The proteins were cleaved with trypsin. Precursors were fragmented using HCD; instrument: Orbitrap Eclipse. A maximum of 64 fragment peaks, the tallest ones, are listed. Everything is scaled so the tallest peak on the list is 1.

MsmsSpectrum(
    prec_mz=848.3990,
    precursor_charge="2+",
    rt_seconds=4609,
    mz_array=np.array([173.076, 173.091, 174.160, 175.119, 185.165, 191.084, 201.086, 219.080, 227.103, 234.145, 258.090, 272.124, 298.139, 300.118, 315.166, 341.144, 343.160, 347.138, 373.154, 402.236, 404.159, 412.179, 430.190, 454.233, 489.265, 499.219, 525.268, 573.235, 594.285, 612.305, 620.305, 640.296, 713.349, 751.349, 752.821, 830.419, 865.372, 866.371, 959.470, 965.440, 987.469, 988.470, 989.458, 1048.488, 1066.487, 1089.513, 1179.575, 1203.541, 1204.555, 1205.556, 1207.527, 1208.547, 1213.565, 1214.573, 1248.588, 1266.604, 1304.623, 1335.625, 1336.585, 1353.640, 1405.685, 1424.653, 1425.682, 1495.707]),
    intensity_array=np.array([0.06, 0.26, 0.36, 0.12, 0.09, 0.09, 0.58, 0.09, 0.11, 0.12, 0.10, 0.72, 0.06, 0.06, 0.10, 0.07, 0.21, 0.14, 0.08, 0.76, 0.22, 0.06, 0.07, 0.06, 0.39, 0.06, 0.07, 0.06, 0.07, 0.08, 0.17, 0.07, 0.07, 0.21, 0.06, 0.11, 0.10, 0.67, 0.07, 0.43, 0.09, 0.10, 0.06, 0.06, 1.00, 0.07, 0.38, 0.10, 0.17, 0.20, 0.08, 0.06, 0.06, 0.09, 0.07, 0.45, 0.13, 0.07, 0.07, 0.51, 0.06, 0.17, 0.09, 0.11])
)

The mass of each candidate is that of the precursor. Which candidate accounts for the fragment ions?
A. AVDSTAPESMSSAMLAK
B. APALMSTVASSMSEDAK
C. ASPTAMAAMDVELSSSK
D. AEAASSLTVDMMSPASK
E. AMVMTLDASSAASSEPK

D, i.e. AEAASSLTVDMMSPASK.

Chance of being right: 99%
Fragment ions: 173.091 [a2]; 191.084 [internal MS-CO]; 201.086 [b2]; 219.080 [internal MS]; 234.145 [y2]; 272.124 [b3]; 315.166 [a4]; 343.160 [b4]; 402.236 [y4]; 412.179 [b5-H2O]; 430.190 [b5]; 489.265 [y5]; 499.219 [b6-H2O]; 612.305 [b7-H2O]; 620.305 [y6]; 713.349 [b8-H2O]; 751.349 [y7]; 830.419 [b9]; 866.371 [y8]; 965.440 [y9]; 1048.488 [y10-H2O]; 1066.487 [y10]; 1179.575 [y11]; 1207.527 [b12]; 1248.588 [y12-H2O]; 1266.604 [y12]; 1335.625 [y13-H2O]; 1353.640 [y13]; 1424.653 [y14]; 1495.707 [y15]